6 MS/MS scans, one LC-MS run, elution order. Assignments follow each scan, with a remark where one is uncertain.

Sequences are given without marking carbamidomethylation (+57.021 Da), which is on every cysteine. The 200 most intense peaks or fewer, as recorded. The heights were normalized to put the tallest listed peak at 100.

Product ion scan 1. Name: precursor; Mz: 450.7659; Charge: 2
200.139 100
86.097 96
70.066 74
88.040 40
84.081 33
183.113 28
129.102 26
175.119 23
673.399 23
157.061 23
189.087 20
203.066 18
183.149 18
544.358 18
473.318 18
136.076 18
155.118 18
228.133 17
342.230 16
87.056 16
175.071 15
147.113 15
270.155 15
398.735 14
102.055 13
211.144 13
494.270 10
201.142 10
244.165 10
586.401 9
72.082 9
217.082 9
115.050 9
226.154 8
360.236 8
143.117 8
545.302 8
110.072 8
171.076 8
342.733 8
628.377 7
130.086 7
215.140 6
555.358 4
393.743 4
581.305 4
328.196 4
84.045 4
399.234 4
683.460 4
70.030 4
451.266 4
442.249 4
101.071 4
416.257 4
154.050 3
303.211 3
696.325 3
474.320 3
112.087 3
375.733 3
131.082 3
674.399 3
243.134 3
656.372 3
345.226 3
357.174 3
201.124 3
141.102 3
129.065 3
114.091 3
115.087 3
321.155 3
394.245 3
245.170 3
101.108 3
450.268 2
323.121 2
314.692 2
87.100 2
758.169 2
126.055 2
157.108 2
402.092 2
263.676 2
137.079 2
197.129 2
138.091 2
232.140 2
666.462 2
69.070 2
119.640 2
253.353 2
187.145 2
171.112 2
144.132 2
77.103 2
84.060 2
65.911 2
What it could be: {"NLAEIGKR": "80%"}
Annotated peaks: 175.119 [y1], 303.211 [y2], 360.236 [y3], 473.318 [y4], 673.399 [y6], 393.743 [y7²⁺], 228.133 [b2], 157.108 [y1-H2O], 656.372 [y6-NH3], 328.196 [y6-H2O²⁺], 87.056 [a1], 200.139 [a2], 442.249 [precursor-NH3²⁺], 84.045 [Imm-E-H2O], 84.081 [Imm-K-NH3], 86.097 [Imm-L/I], 101.108 [Imm-K], 102.055 [Imm-E], 112.087 [Imm-R-NH3], 87.100 [Imm-L/I M+1], 201.142 [a2 M+1], 394.245 [y7²⁺ M+1], 474.320 [y4 M+1], 674.399 [y6 M+1]

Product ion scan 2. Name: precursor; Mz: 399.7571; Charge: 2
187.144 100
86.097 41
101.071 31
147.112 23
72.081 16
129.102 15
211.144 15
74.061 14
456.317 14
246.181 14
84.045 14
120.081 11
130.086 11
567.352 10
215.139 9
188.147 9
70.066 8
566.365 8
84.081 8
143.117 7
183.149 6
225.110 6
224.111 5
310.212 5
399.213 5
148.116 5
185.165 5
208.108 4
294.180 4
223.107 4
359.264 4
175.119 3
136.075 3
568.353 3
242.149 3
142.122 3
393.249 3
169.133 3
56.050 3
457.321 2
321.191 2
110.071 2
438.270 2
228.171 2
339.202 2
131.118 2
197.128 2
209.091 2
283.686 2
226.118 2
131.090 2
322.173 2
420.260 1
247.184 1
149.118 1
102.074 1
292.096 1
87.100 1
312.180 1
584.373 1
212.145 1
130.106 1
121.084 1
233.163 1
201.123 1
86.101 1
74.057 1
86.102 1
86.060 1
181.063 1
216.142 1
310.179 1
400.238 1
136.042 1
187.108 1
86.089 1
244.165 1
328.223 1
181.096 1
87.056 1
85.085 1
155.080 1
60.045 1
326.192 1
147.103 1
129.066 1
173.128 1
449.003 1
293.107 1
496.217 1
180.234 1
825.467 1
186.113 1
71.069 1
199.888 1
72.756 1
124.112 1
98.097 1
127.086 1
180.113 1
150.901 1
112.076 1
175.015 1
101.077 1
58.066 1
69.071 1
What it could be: {"TLQPLVK": "90%"}
Source protein: Vitrin (VIT, Q6UXI7)
Annotated peaks: 147.112 [y1], 246.181 [y2], 359.264 [y3], 456.317 [y4], 584.373 [y5], 215.139 [b2], 129.102 [y1-H2O], 130.086 [y1-NH3], 228.171 [y2-H2O], 567.352 [y5-NH3], 197.128 [b2-H2O], 74.061 [a1], 187.144 [a2], 183.149 [internal-PL-CO], 211.144 [internal-PL], 226.118 [internal-QP], 242.149 [internal-LQ], 310.212 [internal-PLV], 339.202 [internal-LQP], 438.270 [internal-QPLV], 70.066 [Imm-P], 72.081 [Imm-V], 84.045 [Imm-Q-NH3], 84.081 [Imm-K-NH3], 86.097 [Imm-L/I], 101.071 [Imm-Q], 71.069 [Imm-P M+1], 85.085 [Imm-K-NH3 M+1], 102.074 [Imm-Q M+1], 130.106 [y1-H2O M+1], 131.090 [y1-NH3 M+1], 148.116 [y1 M+1], 149.118 [y1 M+2], 188.147 [a2 M+1], 212.145 [internal-PL M+1], 216.142 [b2 M+1], 247.184 [y2 M+1], 457.321 [y4 M+1], 568.353 [y5-NH3 M+1]

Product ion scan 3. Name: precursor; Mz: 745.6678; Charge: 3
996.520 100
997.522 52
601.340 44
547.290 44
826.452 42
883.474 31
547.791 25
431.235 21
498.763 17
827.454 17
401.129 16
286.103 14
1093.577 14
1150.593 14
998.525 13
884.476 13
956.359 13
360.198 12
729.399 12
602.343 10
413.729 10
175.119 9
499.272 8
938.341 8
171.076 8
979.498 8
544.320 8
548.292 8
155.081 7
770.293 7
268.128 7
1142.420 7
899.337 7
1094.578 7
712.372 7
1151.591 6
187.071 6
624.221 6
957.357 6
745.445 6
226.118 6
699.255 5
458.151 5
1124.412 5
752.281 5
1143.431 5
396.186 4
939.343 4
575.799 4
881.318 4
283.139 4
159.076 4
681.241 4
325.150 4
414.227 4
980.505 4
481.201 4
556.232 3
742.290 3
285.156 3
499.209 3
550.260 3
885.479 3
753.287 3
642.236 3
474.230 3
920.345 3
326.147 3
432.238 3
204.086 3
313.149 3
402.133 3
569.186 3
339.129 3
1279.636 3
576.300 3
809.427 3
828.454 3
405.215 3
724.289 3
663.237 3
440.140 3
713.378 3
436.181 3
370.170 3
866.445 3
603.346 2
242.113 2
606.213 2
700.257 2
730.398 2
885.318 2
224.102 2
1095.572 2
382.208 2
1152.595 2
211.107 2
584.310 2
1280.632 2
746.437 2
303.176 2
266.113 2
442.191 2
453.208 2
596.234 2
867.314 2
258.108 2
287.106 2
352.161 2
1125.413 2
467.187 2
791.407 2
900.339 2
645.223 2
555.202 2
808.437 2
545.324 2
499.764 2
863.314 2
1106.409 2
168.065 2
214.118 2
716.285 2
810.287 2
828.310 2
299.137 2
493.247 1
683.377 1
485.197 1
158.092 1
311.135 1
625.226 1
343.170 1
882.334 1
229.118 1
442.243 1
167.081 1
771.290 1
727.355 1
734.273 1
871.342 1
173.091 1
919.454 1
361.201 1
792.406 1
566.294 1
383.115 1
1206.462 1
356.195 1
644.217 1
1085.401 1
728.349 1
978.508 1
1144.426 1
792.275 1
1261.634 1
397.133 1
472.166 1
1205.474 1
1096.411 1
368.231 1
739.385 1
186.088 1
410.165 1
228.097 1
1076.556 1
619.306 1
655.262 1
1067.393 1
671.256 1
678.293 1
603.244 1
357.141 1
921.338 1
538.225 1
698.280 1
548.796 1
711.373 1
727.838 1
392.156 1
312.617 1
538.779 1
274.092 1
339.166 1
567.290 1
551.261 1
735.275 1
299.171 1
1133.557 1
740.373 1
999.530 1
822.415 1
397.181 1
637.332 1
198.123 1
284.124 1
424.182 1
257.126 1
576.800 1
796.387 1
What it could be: unassigned

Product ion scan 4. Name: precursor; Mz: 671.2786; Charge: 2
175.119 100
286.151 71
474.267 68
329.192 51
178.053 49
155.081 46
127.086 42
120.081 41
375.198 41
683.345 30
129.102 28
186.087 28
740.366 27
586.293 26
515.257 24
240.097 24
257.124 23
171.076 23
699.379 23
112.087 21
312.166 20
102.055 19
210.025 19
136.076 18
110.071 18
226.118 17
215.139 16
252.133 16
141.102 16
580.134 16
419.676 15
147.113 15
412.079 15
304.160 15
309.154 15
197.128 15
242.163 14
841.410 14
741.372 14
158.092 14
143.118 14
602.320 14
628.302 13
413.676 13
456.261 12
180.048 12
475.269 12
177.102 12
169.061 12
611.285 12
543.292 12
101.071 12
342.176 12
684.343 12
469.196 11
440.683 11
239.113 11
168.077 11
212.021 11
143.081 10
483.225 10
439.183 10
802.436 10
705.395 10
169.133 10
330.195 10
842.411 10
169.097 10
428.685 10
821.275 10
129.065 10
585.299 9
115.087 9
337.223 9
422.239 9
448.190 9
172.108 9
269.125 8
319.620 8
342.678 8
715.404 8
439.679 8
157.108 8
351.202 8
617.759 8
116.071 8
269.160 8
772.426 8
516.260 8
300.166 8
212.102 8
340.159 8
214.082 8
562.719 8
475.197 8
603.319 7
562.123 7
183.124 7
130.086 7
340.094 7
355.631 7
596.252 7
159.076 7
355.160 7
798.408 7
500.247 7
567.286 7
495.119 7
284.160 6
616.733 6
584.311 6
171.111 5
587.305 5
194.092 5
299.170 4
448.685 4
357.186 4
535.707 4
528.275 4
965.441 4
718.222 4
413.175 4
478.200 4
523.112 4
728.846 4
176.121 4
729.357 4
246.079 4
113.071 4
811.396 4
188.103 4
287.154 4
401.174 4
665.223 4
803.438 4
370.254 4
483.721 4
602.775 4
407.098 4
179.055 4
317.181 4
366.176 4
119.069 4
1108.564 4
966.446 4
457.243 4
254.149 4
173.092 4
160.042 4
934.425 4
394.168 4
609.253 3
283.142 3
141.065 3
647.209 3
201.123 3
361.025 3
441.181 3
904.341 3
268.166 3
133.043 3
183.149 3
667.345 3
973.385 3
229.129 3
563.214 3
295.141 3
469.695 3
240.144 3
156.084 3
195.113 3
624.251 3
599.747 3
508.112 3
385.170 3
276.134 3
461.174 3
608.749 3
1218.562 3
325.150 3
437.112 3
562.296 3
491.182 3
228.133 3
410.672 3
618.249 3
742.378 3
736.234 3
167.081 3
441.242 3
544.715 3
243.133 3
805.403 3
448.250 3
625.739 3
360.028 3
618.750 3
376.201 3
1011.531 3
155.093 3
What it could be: unassigned

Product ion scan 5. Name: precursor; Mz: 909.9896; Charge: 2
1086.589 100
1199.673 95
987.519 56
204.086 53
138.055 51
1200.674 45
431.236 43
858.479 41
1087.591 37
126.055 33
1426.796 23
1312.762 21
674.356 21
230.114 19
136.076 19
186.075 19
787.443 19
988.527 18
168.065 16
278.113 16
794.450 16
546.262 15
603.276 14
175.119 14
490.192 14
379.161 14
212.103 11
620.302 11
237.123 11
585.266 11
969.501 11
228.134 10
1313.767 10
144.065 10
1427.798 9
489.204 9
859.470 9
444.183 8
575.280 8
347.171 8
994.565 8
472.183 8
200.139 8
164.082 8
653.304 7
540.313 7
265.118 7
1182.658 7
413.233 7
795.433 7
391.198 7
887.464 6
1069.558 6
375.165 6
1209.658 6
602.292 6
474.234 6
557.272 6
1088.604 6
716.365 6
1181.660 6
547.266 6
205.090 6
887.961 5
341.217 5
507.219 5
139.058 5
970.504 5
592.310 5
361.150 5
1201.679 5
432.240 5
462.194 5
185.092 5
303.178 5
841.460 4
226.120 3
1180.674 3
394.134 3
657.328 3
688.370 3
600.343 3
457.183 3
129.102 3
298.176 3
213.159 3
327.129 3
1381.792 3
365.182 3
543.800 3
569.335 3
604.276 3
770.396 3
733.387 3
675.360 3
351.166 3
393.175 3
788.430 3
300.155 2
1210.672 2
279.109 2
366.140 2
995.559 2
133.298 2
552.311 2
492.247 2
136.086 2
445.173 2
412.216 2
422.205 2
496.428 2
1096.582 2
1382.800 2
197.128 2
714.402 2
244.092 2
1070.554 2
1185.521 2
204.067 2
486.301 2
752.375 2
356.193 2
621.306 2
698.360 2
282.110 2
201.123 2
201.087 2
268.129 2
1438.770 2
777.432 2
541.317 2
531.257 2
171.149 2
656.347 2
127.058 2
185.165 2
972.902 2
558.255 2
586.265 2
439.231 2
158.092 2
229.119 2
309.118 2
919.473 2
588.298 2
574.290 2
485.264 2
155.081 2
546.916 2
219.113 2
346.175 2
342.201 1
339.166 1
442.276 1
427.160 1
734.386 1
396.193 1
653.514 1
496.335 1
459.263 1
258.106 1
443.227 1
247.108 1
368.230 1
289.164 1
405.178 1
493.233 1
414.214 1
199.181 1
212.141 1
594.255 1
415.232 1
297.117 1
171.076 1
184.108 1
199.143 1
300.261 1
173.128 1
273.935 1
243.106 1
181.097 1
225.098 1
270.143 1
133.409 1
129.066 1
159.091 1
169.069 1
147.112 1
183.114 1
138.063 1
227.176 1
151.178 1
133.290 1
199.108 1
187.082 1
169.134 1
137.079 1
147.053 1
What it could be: unknown

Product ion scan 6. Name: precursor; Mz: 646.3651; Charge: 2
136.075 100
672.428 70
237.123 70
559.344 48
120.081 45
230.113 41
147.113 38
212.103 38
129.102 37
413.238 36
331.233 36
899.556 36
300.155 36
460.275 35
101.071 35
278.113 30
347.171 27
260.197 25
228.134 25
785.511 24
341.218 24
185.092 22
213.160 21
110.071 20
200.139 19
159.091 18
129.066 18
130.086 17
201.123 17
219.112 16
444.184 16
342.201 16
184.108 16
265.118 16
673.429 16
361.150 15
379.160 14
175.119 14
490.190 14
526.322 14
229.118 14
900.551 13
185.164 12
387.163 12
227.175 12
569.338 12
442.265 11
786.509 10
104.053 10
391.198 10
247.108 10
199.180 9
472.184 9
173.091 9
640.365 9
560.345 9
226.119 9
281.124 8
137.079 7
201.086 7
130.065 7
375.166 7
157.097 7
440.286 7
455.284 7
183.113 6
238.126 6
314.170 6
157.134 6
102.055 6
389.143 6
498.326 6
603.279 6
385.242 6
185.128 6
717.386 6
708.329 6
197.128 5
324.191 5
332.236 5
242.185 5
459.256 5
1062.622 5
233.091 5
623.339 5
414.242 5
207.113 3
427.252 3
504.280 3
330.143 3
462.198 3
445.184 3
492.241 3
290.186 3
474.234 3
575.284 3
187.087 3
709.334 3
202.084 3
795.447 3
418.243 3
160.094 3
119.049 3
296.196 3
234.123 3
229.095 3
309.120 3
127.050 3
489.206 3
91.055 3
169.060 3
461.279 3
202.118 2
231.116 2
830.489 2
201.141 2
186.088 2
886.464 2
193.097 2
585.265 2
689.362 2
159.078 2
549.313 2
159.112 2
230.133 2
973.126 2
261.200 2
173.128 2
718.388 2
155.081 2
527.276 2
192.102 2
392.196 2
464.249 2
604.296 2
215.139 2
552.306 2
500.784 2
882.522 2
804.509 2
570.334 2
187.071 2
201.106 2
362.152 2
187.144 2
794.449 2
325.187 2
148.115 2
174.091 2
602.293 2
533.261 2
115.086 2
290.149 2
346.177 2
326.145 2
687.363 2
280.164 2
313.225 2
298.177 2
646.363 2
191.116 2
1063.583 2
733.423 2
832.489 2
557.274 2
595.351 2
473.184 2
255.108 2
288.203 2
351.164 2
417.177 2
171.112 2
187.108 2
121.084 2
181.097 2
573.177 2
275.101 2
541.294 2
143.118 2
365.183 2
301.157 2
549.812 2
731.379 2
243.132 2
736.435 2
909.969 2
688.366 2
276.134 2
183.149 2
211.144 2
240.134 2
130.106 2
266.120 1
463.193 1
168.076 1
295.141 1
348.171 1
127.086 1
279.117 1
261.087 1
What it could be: {"TQLVLYENALK": "45%"}
Annotated peaks: 147.113 [y1], 260.197 [y2], 331.233 [y3], 1062.622 [y9], 230.113 [b2], 442.265 [b4], 129.102 [y1-H2O], 130.086 [y1-NH3], 242.185 [y2-H2O], 313.225 [y3-H2O], 212.103 [b2-H2O], 325.187 [b3-H2O], 202.118 [a2], 646.363 [precursor²⁺], 341.218 [internal-QLV], 101.071 [Imm-Q], 102.055 [Imm-E], 136.075 [Imm-Y], 130.106 [y1-H2O M+1], 137.079 [Imm-Y M+1], 148.115 [y1 M+1], 231.116 [b2 M+1], 261.200 [y2 M+1], 332.236 [y3 M+1]

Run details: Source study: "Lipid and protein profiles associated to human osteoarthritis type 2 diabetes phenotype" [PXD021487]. The sample derives from Homo sapiens. Recorded for this sample: material: cartilage tissue; clinical group: osteoarthritis; extract: tryptic peptide digest. Enzyme used for proteolysis: trypsin. Recorded with HCD fragmentation (instrument: Q Exactive).